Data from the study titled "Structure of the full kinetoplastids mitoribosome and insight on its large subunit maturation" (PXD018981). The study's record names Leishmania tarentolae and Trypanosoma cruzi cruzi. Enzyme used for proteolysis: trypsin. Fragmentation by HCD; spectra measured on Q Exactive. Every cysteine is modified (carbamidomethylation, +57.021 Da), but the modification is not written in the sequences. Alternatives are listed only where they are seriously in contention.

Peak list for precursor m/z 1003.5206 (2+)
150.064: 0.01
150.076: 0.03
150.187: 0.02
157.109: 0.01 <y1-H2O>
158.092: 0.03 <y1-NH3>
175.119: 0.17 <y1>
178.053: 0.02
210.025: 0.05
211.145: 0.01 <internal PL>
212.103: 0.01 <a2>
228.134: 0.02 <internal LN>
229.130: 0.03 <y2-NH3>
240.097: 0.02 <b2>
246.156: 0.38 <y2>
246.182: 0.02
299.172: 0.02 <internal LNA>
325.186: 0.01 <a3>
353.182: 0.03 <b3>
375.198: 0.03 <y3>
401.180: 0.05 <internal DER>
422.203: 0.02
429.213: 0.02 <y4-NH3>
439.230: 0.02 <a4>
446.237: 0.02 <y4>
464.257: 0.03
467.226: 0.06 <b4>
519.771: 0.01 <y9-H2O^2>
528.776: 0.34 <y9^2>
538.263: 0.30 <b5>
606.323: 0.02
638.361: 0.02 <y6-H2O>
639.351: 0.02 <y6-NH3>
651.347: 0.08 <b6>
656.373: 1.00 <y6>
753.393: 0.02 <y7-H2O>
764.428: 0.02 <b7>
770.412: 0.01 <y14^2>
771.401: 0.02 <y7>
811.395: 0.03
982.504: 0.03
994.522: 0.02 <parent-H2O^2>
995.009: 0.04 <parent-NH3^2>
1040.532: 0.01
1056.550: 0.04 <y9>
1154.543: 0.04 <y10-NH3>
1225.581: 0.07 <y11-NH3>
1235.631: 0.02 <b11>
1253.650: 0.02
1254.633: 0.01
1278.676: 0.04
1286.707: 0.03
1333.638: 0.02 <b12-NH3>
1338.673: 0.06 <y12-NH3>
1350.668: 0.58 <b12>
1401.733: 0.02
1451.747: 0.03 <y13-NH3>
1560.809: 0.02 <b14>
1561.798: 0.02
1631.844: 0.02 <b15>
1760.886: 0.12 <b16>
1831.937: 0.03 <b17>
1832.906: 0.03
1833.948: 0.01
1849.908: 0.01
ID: [-17.0265]-QQLNALLADERDPLAEAR
Posterior probability: 0.99
Next best: n/a
Formula: C85H140N26O30
Theoretical neutral mass: 2005.0229 Da
Precursor error: +1.9 ppm
Matched intensity: 89%
Bond coverage: 13 of 17
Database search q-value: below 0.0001
Source protein: Ribosomal protein S8 (LtaPh_1808100, A0A640KDX6)
Protein positions: 73-90